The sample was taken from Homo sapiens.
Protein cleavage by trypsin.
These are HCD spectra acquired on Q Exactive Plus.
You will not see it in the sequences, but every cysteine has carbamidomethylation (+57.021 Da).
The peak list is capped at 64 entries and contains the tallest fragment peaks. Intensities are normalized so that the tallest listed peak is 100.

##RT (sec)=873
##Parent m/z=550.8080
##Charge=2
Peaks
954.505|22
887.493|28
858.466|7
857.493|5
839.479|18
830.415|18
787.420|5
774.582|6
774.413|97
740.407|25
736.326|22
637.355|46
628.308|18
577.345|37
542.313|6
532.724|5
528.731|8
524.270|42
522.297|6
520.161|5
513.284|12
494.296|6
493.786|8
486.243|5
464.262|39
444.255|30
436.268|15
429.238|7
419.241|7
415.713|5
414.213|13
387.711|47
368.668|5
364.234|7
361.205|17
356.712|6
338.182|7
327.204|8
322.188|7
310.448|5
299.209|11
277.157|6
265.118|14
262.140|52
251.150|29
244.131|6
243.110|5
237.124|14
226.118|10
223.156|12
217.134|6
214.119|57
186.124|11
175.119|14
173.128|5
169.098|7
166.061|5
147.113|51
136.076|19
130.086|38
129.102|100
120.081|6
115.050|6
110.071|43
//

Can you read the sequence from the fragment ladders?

The 2+ precursor at m/z 550.8080 corresponds to a neutral mass of 1099.601 Da.

y series (read from the C-terminus; start 19.018, water plus a proton):
y1 147.113: +128.095 = K
y2 262.140: +115.027 = D
y3 361.205: +99.065 = V
y4 524.270: +163.065 = Y
y5 637.355: +113.085 = L/I
y6 774.413: +137.058 = H
y7 887.493: +113.080 = L/I
Spacing between the final y ion and MH+: 213.12 = a gap that could be G + R, or N + V

Start at 1.007 (a proton) and follow the b series from the N-terminus:
b(n) 115.050: +114.043 = tentatively N, or G + G
b(n) 214.119: +99.069 = V
b(n) 327.204: +113.085 = L/I
b(n) 464.262: +137.058 = H
b(n) 577.345: +113.083 = L/I
b(n) 740.407: +163.062 = Y
b(n) 839.479: +99.072 = V
b(n) 954.505: +115.026 = D
Difference between MH+ less water and the last b ion: 128.09 = K

These singly charged ions give only part of the sequence: [114.043 Da]VLHLYVDK. I and L are not distinguished.

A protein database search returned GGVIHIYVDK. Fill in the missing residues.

114.043 = GG (calculated 114.043)
Calculated mass 1099.603 Da; observed 1099.601 Da.

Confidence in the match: 0.99
Ions assigned: Imm-H = 110.071 | b2 = 115.050 | y1-H2O = 129.102 | y1-NH3 = 130.086 | Imm-Y = 136.076 | y1 = 147.113 | a3 = 186.124 | b3 = 214.119 | internal IH-CO = 223.156 | y2-H2O = 244.131 | internal IH = 251.150 | y2 = 262.140 | internal IY = 277.157 | a4 = 299.209 | b4 = 327.204 | y3 = 361.205 | internal IHI = 364.234 | y6 2+ = 387.711 | internal HIY = 414.213 | a5 = 436.268 | y7 2+ = 444.255 | b5 = 464.262 | y8 2+ = 493.786 | internal HIYV = 513.284 | y9 2+ = 522.297 | y4 = 524.270 | b6 = 577.345 | y5 = 637.355 | b7 = 740.407 | y6 = 774.413 | b8 = 839.479 | y7 = 887.493 | b9 = 954.505